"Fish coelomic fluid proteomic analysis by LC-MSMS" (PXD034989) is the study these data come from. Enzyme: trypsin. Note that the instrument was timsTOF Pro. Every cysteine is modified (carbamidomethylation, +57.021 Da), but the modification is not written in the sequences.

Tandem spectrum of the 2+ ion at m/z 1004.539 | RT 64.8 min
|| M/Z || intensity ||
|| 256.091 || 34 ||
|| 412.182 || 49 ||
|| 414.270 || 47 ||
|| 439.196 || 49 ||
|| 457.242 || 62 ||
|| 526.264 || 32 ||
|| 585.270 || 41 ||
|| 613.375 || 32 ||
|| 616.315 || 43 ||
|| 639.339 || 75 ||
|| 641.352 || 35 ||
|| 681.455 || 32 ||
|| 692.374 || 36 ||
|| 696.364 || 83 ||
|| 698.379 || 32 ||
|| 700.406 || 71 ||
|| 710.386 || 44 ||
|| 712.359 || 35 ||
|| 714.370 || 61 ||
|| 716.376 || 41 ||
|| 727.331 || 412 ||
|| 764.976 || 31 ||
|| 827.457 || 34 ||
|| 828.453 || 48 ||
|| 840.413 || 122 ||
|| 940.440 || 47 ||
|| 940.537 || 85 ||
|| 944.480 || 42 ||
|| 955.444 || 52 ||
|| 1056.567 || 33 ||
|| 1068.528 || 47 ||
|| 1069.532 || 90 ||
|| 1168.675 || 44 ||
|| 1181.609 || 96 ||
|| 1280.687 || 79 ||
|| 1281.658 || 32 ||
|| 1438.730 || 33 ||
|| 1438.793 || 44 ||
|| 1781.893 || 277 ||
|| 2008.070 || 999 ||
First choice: LISQGASAVILDLPSSDGHK
Certainty: low, 45%
Next best: LLSQGASAVILDLPSSDGHK, low, 45%
Neutral mass: 2007.063 Da
Fragment matches, taking the likeliest candidate: y7 (727.331); y8 (840.413); y9 (955.444); y10 (1068.528); y11 (1181.609); y12 (1280.687); y14 (1438.730); y18 (1781.893); b9 (827.457); b10 (940.537); y4-NH3 (439.196); b7-H2O (639.339); b8-H2O (710.386); precursor (2008.070)